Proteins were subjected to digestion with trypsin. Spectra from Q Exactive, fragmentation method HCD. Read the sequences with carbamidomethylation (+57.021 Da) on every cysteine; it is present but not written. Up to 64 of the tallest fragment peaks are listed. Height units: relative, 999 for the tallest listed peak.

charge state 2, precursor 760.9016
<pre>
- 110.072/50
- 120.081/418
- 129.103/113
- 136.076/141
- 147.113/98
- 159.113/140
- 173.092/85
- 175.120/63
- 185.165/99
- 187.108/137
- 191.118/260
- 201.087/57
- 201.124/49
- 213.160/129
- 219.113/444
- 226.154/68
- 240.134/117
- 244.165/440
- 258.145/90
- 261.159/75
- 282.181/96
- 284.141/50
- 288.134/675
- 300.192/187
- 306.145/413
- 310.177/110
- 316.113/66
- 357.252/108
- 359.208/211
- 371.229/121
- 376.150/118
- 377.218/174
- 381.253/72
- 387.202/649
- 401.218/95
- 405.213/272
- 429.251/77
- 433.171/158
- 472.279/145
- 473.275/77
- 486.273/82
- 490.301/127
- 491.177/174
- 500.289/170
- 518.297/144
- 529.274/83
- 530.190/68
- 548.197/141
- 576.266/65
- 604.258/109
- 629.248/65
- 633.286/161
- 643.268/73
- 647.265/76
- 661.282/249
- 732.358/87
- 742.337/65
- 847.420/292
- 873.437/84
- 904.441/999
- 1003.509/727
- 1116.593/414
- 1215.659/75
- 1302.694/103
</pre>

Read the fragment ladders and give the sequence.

The precursor's neutral mass is 1519.789 Da, given m/z 760.9016 and charge 2+.

Stepping through the y ions from the C-terminus, beginning from water plus a proton (19.018):
y1 147.113: +128.095 = K
y2 244.165: +97.052 = P
y3 357.252: +113.087 = L/I
y4 472.279: +115.027 = D
y ion 847.420: +375.141 = an unassigned stretch
y ion 904.441: +57.021 = G
y ion 1003.509: +99.068 = V
y ion 1116.593: +113.084 = L/I
y ion 1215.659: +99.066 = V
y ion 1302.694: +87.035 = S
Subtract the last y ion from the whole peptide (MH+): 218.10 = a gap that could be A + F

b series read N-terminus first; origin at a proton (1.007):
b2 219.113: +218.106 = a gap that could be A + F
b3 306.145: +87.032 = S
b4 405.213: +99.068 = V
b5 518.297: +113.084 = L/I

Reading, N- to C-terminus: [218.106 Da]SVLVG[375.141 Da]DLPK (unresolved stretches are given as masses). L stands for leucine or isoleucine, which have the same mass.

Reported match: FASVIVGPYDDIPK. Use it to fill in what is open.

218.106 = FA (calculated 218.106)
375.141 = PYD (calculated 375.143)
The whole peptide comes to 1519.792 Da, against 1519.789 measured.

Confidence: 0.99
Labelled peaks:
ion	m/z
y1	147.113
y2	244.165
y3	357.252
y4	472.279
y7	847.420
y8	904.441
y9	1003.509
y10	1116.593
y11	1215.659
y12	1302.694
b2	219.113
b3	306.145
b4	405.213
b5	518.297
y1-18	129.103
y2-18	226.154
y6-18	732.358
b3-18	288.134
b4-18	387.202
b5-18	500.289
a2	191.118
a4	377.218
a5	490.301
int SV-28	159.113
int VI-28	185.165
int SV	187.108
int VI	213.160
int ASV-18	240.134
int ASV	258.145
int SVI-18	282.181
int SVI	300.192
int ASVI	371.229
int PYD	376.150
int GPYD	433.171
int PYDD	491.177
int PYDDI	604.258
immonium F	120.081
immonium Y	136.076